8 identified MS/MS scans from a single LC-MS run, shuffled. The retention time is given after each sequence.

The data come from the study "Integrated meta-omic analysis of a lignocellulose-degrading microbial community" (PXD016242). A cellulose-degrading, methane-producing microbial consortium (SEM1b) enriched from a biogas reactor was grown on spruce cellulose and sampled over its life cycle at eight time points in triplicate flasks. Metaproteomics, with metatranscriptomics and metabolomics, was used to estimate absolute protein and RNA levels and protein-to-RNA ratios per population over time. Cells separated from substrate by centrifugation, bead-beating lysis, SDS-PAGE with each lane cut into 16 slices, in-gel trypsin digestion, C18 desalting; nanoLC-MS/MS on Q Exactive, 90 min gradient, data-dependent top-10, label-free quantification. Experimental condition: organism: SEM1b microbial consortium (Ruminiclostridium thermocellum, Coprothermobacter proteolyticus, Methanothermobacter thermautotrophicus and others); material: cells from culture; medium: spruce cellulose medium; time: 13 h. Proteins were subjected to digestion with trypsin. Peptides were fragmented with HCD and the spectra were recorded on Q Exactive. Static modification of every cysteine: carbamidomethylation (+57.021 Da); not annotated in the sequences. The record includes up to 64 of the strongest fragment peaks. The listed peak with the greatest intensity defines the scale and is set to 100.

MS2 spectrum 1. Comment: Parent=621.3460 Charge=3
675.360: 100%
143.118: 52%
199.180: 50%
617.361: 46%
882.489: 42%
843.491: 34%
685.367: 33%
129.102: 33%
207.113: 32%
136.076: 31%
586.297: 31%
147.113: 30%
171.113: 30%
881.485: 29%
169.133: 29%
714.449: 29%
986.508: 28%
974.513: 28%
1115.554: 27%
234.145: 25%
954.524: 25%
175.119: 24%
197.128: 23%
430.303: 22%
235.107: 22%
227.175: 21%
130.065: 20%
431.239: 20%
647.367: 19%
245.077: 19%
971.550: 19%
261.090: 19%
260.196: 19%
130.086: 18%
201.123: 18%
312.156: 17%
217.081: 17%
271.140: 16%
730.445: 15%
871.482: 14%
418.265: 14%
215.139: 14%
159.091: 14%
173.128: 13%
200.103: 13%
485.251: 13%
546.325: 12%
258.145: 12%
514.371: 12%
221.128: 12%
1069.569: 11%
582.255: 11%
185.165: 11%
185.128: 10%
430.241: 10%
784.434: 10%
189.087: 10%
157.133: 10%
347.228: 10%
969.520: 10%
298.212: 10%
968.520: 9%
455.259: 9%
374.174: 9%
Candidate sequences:
1. GLSFMELIQEGNIGLIK [0.90]
Matched peaks:
675.360: 100% (n/a)
143.118: 52% (a2+)
199.180: 50% (n/a)
617.361: 46% (n/a)
882.489: 42% (n/a)
843.491: 34% (y8+)
685.367: 33% (n/a)
129.102: 33% (y1-H2O+)
207.113: 32% (n/a)
136.076: 31% (n/a)
586.297: 31% (n/a)
147.113: 30% (y1+)
171.113: 30% (b2+)
881.485: 29% (n/a)
169.133: 29% (n/a)
714.449: 29% (y7+)
986.508: 28% (n/a)
974.513: 28% (n/a)
1115.554: 27% (n/a)
234.145: 25% (n/a)
954.524: 25% (y9-NH3+)
175.119: 24% (n/a)
197.128: 23% (n/a)
430.303: 22% (y4+)
235.107: 22% (n/a)
227.175: 21% (n/a)
130.065: 20% (n/a)
431.239: 20% (n/a)
647.367: 19% (n/a)
245.077: 19% (n/a)
971.550: 19% (y9+)
261.090: 19% (n/a)
260.196: 19% (y2+)
130.086: 18% (y1-NH3+)
201.123: 18% (n/a)
312.156: 17% (n/a)
217.081: 17% (n/a)
271.140: 16% (n/a)
730.445: 15% (n/a)
871.482: 14% (n/a)
418.265: 14% (n/a)
215.139: 14% (n/a)
159.091: 14% (n/a)
173.128: 13% (n/a)
200.103: 13% (n/a)
485.251: 13% (n/a)
546.325: 12% (n/a)
258.145: 12% (b3+)
514.371: 12% (n/a)
221.128: 12% (n/a)
1069.569: 11% (n/a)
582.255: 11% (n/a)
185.165: 11% (n/a)
185.128: 10% (n/a)
430.241: 10% (n/a)
784.434: 10% (n/a)
189.087: 10% (n/a)
157.133: 10% (n/a)
347.228: 10% (n/a)
969.520: 10% (n/a)
298.212: 10% (n/a)
968.520: 9% (n/a)
455.259: 9% (n/a)
374.174: 9% (int. MEL)
tR = 58.3 min

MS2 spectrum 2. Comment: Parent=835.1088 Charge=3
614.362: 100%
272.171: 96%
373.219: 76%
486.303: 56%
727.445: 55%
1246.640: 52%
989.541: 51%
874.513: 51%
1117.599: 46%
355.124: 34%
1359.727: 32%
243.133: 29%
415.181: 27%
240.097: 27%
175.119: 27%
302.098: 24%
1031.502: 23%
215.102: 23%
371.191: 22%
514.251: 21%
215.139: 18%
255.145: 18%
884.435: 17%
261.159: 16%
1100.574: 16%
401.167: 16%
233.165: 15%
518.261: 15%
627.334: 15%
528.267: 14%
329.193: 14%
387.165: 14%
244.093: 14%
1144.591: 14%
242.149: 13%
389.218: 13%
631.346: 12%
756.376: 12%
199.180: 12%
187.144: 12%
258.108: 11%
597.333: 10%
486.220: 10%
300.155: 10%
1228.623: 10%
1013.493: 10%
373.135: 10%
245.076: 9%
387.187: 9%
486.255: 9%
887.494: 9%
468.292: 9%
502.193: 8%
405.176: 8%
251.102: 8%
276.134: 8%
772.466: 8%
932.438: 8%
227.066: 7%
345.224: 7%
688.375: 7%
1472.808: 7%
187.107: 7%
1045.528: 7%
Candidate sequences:
1. VDEGILEQFLIEQDFIQLTPR [0.99]
Matched peaks:
614.362: 100% (y5+)
272.171: 96% (y2+)
373.219: 76% (y3+)
486.303: 56% (y4+)
727.445: 55% (y6+)
1246.640: 52% (y10+)
989.541: 51% (y8+)
874.513: 51% (y7+)
1117.599: 46% (y9+)
355.124: 34% (int. EQD-H2O)
1359.727: 32% (y11+)
243.133: 29% (int. LE)
415.181: 27% (int. DEGI)
240.097: 27% (int. EQ-H2O)
175.119: 27% (y1+)
302.098: 24% (int. DEG)
1031.502: 23% (b9+)
215.102: 23% (b2+)
371.191: 22% (int. LEQ)
514.251: 21% (b5+)
215.139: 18% (int. LT)
255.145: 18% (y2-NH3+)
884.435: 17% (b8+)
261.159: 16% (int. FL)
1100.574: 16% (y9-NH3+)
401.167: 16% (b4+)
233.165: 15% (int. FL-CO)
518.261: 15% (int. LEQF)
627.334: 15% (b6+)
528.267: 14% (n/a)
329.193: 14% (n/a)
387.165: 14% (int. EQF-H2O)
244.093: 14% (int. QD)
1144.591: 14% (b10+)
242.149: 13% (int. IQ)
389.218: 13% (int. QFL)
631.346: 12% (n/a)
756.376: 12% (b7+)
199.180: 12% (n/a)
187.144: 12% (int. LT-CO)
258.108: 11% (int. EQ)
597.333: 10% (y5-NH3+)
486.220: 10% (int. IEQD)
300.155: 10% (int. EGI)
1228.623: 10% (y10-H2O+)
1013.493: 10% (b9-H2O+)
373.135: 10% (int. EQD)
245.076: 9% (int. DE)
387.187: 9% (n/a)
486.255: 9% (a5+)
887.494: 9% (n/a)
468.292: 9% (y4-H2O+)
502.193: 8% (n/a)
405.176: 8% (int. EQF)
251.102: 8% (n/a)
276.134: 8% (int. QF)
772.466: 8% (n/a)
932.438: 8% (n/a)
227.066: 7% (int. DE-H2O)
345.224: 7% (n/a)
688.375: 7% (n/a)
1472.808: 7% (y12+)
187.107: 7% (a2+)
1045.528: 7% (n/a)
tR = 70.1 min

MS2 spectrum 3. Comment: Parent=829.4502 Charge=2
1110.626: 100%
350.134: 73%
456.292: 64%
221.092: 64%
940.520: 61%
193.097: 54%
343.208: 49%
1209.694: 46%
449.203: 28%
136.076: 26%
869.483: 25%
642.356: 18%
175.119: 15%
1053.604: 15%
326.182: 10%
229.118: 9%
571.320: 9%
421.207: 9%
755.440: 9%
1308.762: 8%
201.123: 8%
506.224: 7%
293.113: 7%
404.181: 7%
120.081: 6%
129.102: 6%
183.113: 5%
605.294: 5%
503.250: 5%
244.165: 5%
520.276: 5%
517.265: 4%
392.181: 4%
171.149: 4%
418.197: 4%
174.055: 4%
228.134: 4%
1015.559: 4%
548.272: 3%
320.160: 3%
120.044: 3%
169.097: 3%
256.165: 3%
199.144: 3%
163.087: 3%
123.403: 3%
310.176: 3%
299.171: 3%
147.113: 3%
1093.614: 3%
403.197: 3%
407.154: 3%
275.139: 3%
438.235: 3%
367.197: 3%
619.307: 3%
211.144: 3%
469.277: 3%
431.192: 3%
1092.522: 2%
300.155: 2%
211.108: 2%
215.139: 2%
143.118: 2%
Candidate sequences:
1. GYEVVGIANLADIPAR [0.99]
Matched peaks:
1110.626: 100% (y11+)
350.134: 73% (b3+)
456.292: 64% (y4+)
221.092: 64% (b2+)
940.520: 61% (y9+)
193.097: 54% (a2+)
343.208: 49% (y3+)
1209.694: 46% (y12+)
449.203: 28% (b4+)
136.076: 26% (immonium Y)
869.483: 25% (y8+)
642.356: 18% (y6+)
175.119: 15% (y1+)
1053.604: 15% (y10+)
326.182: 10% (y3-NH3+)
229.118: 9% (int. EV)
571.320: 9% (y5+)
421.207: 9% (a4+)
755.440: 9% (y7+)
1308.762: 8% (y13+)
201.123: 8% (int. EV-CO)
506.224: 7% (n/a)
293.113: 7% (int. YE)
404.181: 7% (n/a)
120.081: 6% (n/a)
129.102: 6% (n/a)
183.113: 5% (n/a)
605.294: 5% (b6+)
503.250: 5% (n/a)
244.165: 5% (n/a)
520.276: 5% (a5+)
517.265: 4% (n/a)
392.181: 4% (int. YEV)
171.149: 4% (int. VV-CO)
418.197: 4% (n/a)
174.055: 4% (n/a)
228.134: 4% (int. NL)
1015.559: 4% (n/a)
548.272: 3% (b5+)
320.160: 3% (n/a)
120.044: 3% (n/a)
169.097: 3% (int. PA)
256.165: 3% (int. VVG)
199.144: 3% (int. VV)
163.087: 3% (n/a)
123.403: 3% (n/a)
310.176: 3% (n/a)
299.171: 3% (int. IAN)
147.113: 3% (n/a)
1093.614: 3% (n/a)
403.197: 3% (n/a)
407.154: 3% (n/a)
275.139: 3% (n/a)
438.235: 3% (n/a)
367.197: 3% (n/a)
619.307: 3% (n/a)
211.144: 3% (int. IP)
469.277: 3% (n/a)
431.192: 3% (b4-H2O+)
1092.522: 2% (n/a)
300.155: 2% (int. LAD)
211.108: 2% (int. EV-H2O)
215.139: 2% (n/a)
143.118: 2% (n/a)
tR = 39.7 min

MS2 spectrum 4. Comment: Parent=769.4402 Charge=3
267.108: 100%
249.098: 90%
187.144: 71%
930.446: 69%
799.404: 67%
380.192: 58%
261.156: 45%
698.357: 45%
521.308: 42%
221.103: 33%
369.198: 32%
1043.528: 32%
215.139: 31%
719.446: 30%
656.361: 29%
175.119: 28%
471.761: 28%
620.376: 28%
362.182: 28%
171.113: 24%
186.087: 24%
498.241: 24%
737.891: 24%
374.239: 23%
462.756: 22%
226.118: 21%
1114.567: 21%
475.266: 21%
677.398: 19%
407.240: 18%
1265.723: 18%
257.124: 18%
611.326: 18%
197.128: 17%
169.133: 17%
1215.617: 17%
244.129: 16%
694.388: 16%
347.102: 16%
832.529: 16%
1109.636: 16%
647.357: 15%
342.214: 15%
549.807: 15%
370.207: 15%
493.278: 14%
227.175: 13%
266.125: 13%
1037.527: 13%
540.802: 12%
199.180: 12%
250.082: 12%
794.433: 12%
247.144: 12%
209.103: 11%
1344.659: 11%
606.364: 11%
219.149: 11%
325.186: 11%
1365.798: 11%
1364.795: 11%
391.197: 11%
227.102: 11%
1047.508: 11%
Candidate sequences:
1. EHILLAHQVGVNYIVVFLNK [0.99]
Matched peaks:
267.108: 100% (b2+)
249.098: 90% (b2-H2O+)
187.144: 71% (n/a)
930.446: 69% (n/a)
799.404: 67% (n/a)
380.192: 58% (b3+)
261.156: 45% (y2+)
698.357: 45% (n/a)
521.308: 42% (y4+)
221.103: 33% (n/a)
369.198: 32% (n/a)
1043.528: 32% (n/a)
215.139: 31% (n/a)
719.446: 30% (y6+)
656.361: 29% (b12++)
175.119: 28% (n/a)
471.761: 28% (b8++)
620.376: 28% (y5+)
362.182: 28% (b3-H2O+)
171.113: 24% (n/a)
186.087: 24% (n/a)
498.241: 24% (n/a)
737.891: 24% (b13++)
374.239: 23% (y3+)
462.756: 22% (b8-H2O++)
226.118: 21% (n/a)
1114.567: 21% (n/a)
475.266: 21% (b4-H2O+)
677.398: 19% (b6+)
407.240: 18% (n/a)
1265.723: 18% (y11+)
257.124: 18% (n/a)
611.326: 18% (n/a)
197.128: 17% (n/a)
169.133: 17% (n/a)
1215.617: 17% (n/a)
244.129: 16% (y2-NH3+)
694.388: 16% (n/a)
347.102: 16% (n/a)
832.529: 16% (y7+)
1109.636: 16% (y9+)
647.357: 15% (b12-H2O++)
342.214: 15% (n/a)
549.807: 15% (b10++)
370.207: 15% (n/a)
493.278: 14% (b4+)
227.175: 13% (int. IL)
266.125: 13% (int. HQ)
1037.527: 13% (n/a)
540.802: 12% (b10-H2O++)
199.180: 12% (int. IL-CO)
250.082: 12% (n/a)
794.433: 12% (b14++)
247.144: 12% (b4++)
209.103: 11% (int. AH)
1344.659: 11% (n/a)
606.364: 11% (b5+)
219.149: 11% (n/a)
325.186: 11% (n/a)
1365.798: 11% (y12+ M+1)
1364.795: 11% (y12+)
391.197: 11% (int. NYI)
227.102: 11% (n/a)
1047.508: 11% (n/a)
Probably mixed in: LGAGAFVCGEETALMTSIEGHR, charge 3, m/z 769.37; its peaks: 171.113 [b2+]; 175.119 [y1+]; 369.198 [y3+]; 370.207 [b5+]; 498.241 [y4+]; 611.326 [y5+]; 698.357 [y6+]; 799.404 [y7+]; 930.446 [y8+]; 1043.528 [y9+]; 1114.567 [y10+]; 1215.617 [y11+]; 1344.659 [y12+]
tR = 39.3 min

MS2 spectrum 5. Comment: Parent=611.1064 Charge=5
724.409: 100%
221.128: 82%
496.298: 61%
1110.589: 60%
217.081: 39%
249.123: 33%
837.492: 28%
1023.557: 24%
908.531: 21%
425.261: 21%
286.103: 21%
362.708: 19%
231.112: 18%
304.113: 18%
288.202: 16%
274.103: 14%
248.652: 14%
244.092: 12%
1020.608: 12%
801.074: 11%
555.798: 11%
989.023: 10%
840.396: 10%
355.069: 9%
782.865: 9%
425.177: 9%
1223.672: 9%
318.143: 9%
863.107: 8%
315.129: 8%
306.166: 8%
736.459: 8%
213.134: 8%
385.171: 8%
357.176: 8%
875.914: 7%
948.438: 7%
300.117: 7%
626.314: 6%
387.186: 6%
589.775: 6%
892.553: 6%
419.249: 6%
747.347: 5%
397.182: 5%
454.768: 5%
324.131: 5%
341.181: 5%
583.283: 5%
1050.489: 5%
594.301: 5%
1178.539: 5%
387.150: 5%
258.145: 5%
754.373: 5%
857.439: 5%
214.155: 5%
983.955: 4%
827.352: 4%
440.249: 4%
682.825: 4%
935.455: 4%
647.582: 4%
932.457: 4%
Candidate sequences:
1. FTSESVTEGHPDKVADQISDAILDAHLR [0.99]
Matched peaks:
724.409: 100% (y6+)
221.128: 82% (a2+)
496.298: 61% (y4+)
1110.589: 60% (y10+)
217.081: 39% (int. SE)
249.123: 33% (b2+)
837.492: 28% (y7+)
1023.557: 24% (y9+)
908.531: 21% (y8+)
425.261: 21% (y3+)
286.103: 21% (int. SES-H2O)
362.708: 19% (y6++)
231.112: 18% (b2-H2O+)
304.113: 18% (int. SES)
288.202: 16% (y2+)
274.103: 14% (int. SDA)
248.652: 14% (y4++)
244.092: 12% (int. DQ)
1020.608: 12% (n/a)
801.074: 11% (y22+++)
555.798: 11% (y10++)
989.023: 10% (y18++)
840.396: 10% (n/a)
355.069: 9% (n/a)
782.865: 9% (n/a)
425.177: 9% (int. TEGH)
1223.672: 9% (y11+)
318.143: 9% (b3-H2O+)
863.107: 8% (y24+++)
315.129: 8% (int. ADQ)
306.166: 8% (y5++)
736.459: 8% (n/a)
213.134: 8% (y3++)
385.171: 8% (n/a)
357.176: 8% (int. DQI)
875.914: 7% (n/a)
948.438: 7% (n/a)
300.117: 7% (n/a)
626.314: 6% (int. PDKVAD)
387.186: 6% (int. VTEG)
589.775: 6% (n/a)
892.553: 6% (n/a)
419.249: 6% (y7++)
747.347: 5% (n/a)
397.182: 5% (n/a)
454.768: 5% (y8++)
324.131: 5% (int. EGH)
341.181: 5% (int. PDK)
583.283: 5% (n/a)
1050.489: 5% (n/a)
594.301: 5% (y5-NH3+)
1178.539: 5% (n/a)
387.150: 5% (n/a)
258.145: 5% (n/a)
754.373: 5% (n/a)
857.439: 5% (n/a)
214.155: 5% (n/a)
983.955: 4% (n/a)
827.352: 4% (n/a)
440.249: 4% (int. PDKV)
682.825: 4% (n/a)
935.455: 4% (n/a)
647.582: 4% (n/a)
932.457: 4% (n/a)
tR = 31.6 min

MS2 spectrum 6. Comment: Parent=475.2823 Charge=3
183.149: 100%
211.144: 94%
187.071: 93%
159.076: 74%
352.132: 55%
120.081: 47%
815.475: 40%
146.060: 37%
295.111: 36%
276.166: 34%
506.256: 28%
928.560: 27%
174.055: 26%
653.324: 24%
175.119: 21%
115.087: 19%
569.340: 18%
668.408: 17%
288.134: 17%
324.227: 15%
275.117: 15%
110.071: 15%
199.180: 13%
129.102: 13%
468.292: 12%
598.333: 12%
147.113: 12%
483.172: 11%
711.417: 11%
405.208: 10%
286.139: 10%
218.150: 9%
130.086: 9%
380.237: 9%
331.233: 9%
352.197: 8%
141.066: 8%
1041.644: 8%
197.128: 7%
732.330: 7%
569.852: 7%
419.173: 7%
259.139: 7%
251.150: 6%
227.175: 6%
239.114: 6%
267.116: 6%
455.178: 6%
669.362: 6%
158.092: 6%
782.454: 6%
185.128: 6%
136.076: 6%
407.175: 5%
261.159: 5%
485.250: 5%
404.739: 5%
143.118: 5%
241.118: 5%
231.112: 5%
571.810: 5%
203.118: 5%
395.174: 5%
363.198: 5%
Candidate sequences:
1. DAVPLIFVTHLAK [0.99]
Matched peaks:
183.149: 100% (n/a)
211.144: 94% (n/a)
187.071: 93% (b2+)
159.076: 74% (a2+)
352.132: 55% (n/a)
120.081: 47% (immonium F)
815.475: 40% (y7+)
146.060: 37% (n/a)
295.111: 36% (n/a)
276.166: 34% (y5-H2O++)
506.256: 28% (n/a)
928.560: 27% (y8+)
174.055: 26% (n/a)
653.324: 24% (n/a)
175.119: 21% (n/a)
115.087: 19% (n/a)
569.340: 18% (y5+)
668.408: 17% (y6+)
288.134: 17% (n/a)
324.227: 15% (int. PLI)
275.117: 15% (n/a)
110.071: 15% (immonium H)
199.180: 13% (n/a)
129.102: 13% (y1-H2O+)
468.292: 12% (y4+)
598.333: 12% (n/a)
147.113: 12% (y1+)
483.172: 11% (n/a)
711.417: 11% (n/a)
405.208: 10% (n/a)
286.139: 10% (b3+)
218.150: 9% (y2+)
130.086: 9% (y1-NH3+)
380.237: 9% (y10+++)
331.233: 9% (y3+)
352.197: 8% (int. THL)
141.066: 8% (n/a)
1041.644: 8% (y9+)
197.128: 7% (n/a)
732.330: 7% (n/a)
569.852: 7% (y10++)
419.173: 7% (n/a)
259.139: 7% (n/a)
251.150: 6% (n/a)
227.175: 6% (n/a)
239.114: 6% (n/a)
267.116: 6% (n/a)
455.178: 6% (n/a)
669.362: 6% (n/a)
158.092: 6% (n/a)
782.454: 6% (n/a)
185.128: 6% (n/a)
136.076: 6% (n/a)
407.175: 5% (n/a)
261.159: 5% (n/a)
485.250: 5% (int. FVTH)
404.739: 5% (n/a)
143.118: 5% (n/a)
241.118: 5% (n/a)
231.112: 5% (n/a)
571.810: 5% (n/a)
203.118: 5% (n/a)
395.174: 5% (n/a)
363.198: 5% (n/a)
tR = 37.6 min

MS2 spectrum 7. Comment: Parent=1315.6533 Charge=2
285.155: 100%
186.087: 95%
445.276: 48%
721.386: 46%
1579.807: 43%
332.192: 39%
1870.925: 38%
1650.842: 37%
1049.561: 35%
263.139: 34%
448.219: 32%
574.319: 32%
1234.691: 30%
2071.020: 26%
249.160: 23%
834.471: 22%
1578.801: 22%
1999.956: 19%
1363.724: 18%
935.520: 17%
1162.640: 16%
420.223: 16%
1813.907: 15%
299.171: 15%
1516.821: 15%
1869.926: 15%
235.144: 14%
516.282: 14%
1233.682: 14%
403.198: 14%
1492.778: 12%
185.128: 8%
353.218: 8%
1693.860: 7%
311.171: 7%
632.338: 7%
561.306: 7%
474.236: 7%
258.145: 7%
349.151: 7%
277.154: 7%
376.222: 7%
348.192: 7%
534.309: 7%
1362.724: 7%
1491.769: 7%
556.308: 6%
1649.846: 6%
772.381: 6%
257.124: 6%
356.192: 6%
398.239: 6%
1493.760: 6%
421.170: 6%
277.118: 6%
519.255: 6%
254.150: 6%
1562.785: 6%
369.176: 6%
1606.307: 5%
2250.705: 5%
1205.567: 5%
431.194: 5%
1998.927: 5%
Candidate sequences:
1. GQVYIAEGYASEEAINTLFELGQK [0.99]
Matched peaks:
285.155: 100% (b3+)
186.087: 95% (b2+)
445.276: 48% (y4+)
721.386: 46% (y6+)
1579.807: 43% (n/a)
332.192: 39% (y3+)
1870.925: 38% (n/a)
1650.842: 37% (n/a)
1049.561: 35% (y9+)
263.139: 34% (int. VY)
448.219: 32% (b4+)
574.319: 32% (y5+)
1234.691: 30% (n/a)
2071.020: 26% (n/a)
249.160: 23% (int. YI-CO)
834.471: 22% (y7+)
1578.801: 22% (y14+)
1999.956: 19% (n/a)
1363.724: 18% (n/a)
935.520: 17% (y8+)
1162.640: 16% (y10+)
420.223: 16% (a4+)
1813.907: 15% (n/a)
299.171: 15% (int. AIN)
1516.821: 15% (n/a)
1869.926: 15% (y17+)
235.144: 14% (int. VY-CO)
516.282: 14% (n/a)
1233.682: 14% (y11+)
403.198: 14% (n/a)
1492.778: 12% (y13+ M+1)
185.128: 8% (int. IA)
353.218: 8% (n/a)
1693.860: 7% (n/a)
311.171: 7% (n/a)
632.338: 7% (b6+)
561.306: 7% (b5+)
474.236: 7% (n/a)
258.145: 7% (y2-NH3+)
349.151: 7% (n/a)
277.154: 7% (int. YI)
376.222: 7% (int. VYI)
348.192: 7% (int. YIA)
534.309: 7% (n/a)
1362.724: 7% (y12+)
1491.769: 7% (y13+)
556.308: 6% (y5-H2O+)
1649.846: 6% (y15+)
772.381: 6% (n/a)
257.124: 6% (n/a)
356.192: 6% (n/a)
398.239: 6% (n/a)
1493.760: 6% (n/a)
421.170: 6% (int. AEGY)
277.118: 6% (int. FE)
519.255: 6% (n/a)
254.150: 6% (n/a)
1562.785: 6% (n/a)
369.176: 6% (n/a)
1606.307: 5% (n/a)
2250.705: 5% (n/a)
1205.567: 5% (n/a)
431.194: 5% (b4-NH3+)
1998.927: 5% (n/a)
tR = 55.9 min

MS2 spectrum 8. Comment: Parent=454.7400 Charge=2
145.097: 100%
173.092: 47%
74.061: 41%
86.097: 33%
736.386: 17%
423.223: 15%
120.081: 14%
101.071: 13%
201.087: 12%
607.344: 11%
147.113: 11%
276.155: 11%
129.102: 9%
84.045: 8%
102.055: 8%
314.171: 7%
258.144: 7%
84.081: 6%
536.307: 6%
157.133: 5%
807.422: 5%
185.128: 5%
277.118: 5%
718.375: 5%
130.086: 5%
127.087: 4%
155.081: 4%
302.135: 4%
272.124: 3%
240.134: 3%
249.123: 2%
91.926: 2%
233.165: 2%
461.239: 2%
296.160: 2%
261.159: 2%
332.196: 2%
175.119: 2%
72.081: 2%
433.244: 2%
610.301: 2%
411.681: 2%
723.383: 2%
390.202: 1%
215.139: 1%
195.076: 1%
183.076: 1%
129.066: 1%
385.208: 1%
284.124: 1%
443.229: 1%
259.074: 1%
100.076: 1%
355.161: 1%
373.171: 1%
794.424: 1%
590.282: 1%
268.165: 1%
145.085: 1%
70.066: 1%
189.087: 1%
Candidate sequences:
1. TAEALFEK [0.99]
Matched peaks:
145.097: 100% (a2+)
173.092: 47% (b2+)
74.061: 41% (a1+)
86.097: 33% (immonium L/I)
736.386: 17% (y6+)
423.223: 15% (y3+)
120.081: 14% (immonium F)
101.071: 13% (n/a)
201.087: 12% (int. AE)
607.344: 11% (y5+)
147.113: 11% (y1+)
276.155: 11% (y2+)
129.102: 9% (y1-H2O+)
84.045: 8% (immonium E-H2O)
102.055: 8% (immonium E)
314.171: 7% (int. EAL)
258.144: 7% (y2-H2O+)
84.081: 6% (immonium K-NH3)
536.307: 6% (y4+)
157.133: 5% (int. AL-CO)
807.422: 5% (y7+)
185.128: 5% (int. AL)
277.118: 5% (int. FE)
718.375: 5% (y6-H2O+)
130.086: 5% (y1-NH3+)
127.087: 4% (n/a)
155.081: 4% (b2-H2O+)
302.135: 4% (b3+)
272.124: 3% (int. AEA)
240.134: 3% (n/a)
249.123: 2% (int. FE-CO)
91.926: 2% (n/a)
233.165: 2% (int. LF-CO)
461.239: 2% (int. EALF)
296.160: 2% (int. EAL-H2O)
261.159: 2% (int. LF)
332.196: 2% (int. ALF)
175.119: 2% (n/a)
72.081: 2% (n/a)
433.244: 2% (n/a)
610.301: 2% (n/a)
411.681: 2% (n/a)
723.383: 2% (n/a)
390.202: 1% (int. LFE)
215.139: 1% (n/a)
195.076: 1% (n/a)
183.076: 1% (int. AE-H2O)
129.066: 1% (n/a)
385.208: 1% (int. AEAL)
284.124: 1% (b3-H2O+)
443.229: 1% (n/a)
259.074: 1% (n/a)
100.076: 1% (n/a)
355.161: 1% (b4-H2O+)
373.171: 1% (b4+)
794.424: 1% (n/a)
590.282: 1% (n/a)
268.165: 1% (n/a)
145.085: 1% (n/a)
70.066: 1% (n/a)
189.087: 1% (n/a)
tR = 15.8 min